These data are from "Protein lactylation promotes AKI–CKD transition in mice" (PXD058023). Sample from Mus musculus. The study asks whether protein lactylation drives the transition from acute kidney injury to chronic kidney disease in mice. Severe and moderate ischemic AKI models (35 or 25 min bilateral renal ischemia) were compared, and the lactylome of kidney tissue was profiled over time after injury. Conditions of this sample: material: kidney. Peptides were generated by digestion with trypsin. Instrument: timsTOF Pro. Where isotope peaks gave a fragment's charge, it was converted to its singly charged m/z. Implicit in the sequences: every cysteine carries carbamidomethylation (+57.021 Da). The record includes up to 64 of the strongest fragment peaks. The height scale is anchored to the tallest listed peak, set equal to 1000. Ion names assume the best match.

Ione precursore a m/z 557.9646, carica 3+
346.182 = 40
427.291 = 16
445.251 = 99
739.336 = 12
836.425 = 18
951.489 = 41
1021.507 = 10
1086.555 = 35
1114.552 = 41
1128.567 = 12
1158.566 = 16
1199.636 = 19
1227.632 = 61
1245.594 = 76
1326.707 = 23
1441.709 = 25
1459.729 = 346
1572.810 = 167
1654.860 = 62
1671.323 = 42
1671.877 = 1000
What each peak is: 346.182 is y_3 +GNR, 445.251 is y_4 +V, 836.425 is y_7 +DYL, 1021.507 is y_9 +GQ, 1158.566 is y_10 +H, 1245.594 is y_11 +S, 1459.729 is y_12 +K[+86.0368], 1572.810 is y_13 +L, 427.291 is b_3 +VLK[+86.0368], 951.489 is b_8, 1114.552 is b_9 +Y, 1227.632 is b_10 +L, 1326.707 is b_11 +V, 1441.709 is y_12-H2O, 1086.555 is a_9, 1199.636 is a_10, 1671.877 is precursor
Suggested sequence: VLK[+86.0368]SHGQDYLVGNR
Estimated probability: 90%
Molecular formula: C73H118N22O23
Calculated monoisotopic mass: 1670.8740 Da
Precursor error: -1.2 ppm
Intensity explained: 94%
Bond coverage: 10 of 13
Residues the ladder does not order: G6-Q7, G12-R14